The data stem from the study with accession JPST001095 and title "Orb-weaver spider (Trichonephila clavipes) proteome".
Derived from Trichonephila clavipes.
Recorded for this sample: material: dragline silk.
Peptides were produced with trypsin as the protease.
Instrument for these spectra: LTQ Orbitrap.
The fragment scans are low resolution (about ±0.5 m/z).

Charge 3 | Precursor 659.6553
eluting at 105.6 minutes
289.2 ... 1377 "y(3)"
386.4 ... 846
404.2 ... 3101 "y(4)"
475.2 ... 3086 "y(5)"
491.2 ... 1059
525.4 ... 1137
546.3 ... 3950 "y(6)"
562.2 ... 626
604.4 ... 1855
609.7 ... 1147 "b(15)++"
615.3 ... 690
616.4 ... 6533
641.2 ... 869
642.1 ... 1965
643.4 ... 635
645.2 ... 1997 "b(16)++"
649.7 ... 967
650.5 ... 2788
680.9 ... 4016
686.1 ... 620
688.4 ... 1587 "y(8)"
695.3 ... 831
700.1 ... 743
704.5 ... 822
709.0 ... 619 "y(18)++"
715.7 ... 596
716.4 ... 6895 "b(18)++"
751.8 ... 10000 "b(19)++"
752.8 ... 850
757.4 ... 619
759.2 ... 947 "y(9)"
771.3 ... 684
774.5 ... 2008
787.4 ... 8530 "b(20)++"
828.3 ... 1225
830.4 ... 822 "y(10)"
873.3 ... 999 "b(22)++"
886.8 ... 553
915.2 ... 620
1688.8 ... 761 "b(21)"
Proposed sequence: GLYGGLGGGSDAAAAAAAAADGGR
P(correct): 85%
Lower-ranked matches: none
Molecular formula: C81H129N27O31 | Calculated monoisotopic mass: 1975.9348 Da | Intensity explained: 57% | Backbone bonds with an ion: 9 of 23 | From protein: Major ampullate spidroin 3B variant 2 (MaSp3B2, A0A8X7BMF5) | Residues: 1612-1635 | Taxon: Trichonephila clavipes